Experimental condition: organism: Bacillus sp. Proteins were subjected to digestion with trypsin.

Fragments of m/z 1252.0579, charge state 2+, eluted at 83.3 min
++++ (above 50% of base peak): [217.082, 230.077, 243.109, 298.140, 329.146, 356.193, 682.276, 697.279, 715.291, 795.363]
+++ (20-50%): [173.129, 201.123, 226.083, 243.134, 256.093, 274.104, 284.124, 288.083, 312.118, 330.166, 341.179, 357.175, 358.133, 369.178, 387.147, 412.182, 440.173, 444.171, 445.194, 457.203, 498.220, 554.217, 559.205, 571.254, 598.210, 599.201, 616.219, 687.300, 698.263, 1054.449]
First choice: NDVDDGVQDIQNDVNQLADSLES [0.90]
Molecular formula: C100H159N29O46; Monoisotopic mass: 2502.0994 Da; Precursor mass error: +0.7 ppm; Matched intensity: 56%; Termini: one end was not made by the enzyme
Peak annotations: 230.077 [b2] | 329.146 [b3] | 444.171 [b4] | 559.205 [b5] | 616.219 [b6] | 715.291 [b7] | 217.082 [y2-H2O] | 330.166 [y3-H2O] | 312.118 [b3-NH3] | 598.210 [b6-H2O] | 599.201 [b6-NH3] | 697.279 [b7-H2O] | 698.263 [b7-NH3] | 687.300 [a7] | 256.093 [internal ADS-H2O] | 274.104 [internal ADS] | 288.083 [internal DDG] | 356.193 [internal IQN] | 357.175 [internal QDI] | 358.133 [internal QND] | 445.194 [internal DSLE] | 457.203 [internal QNDV]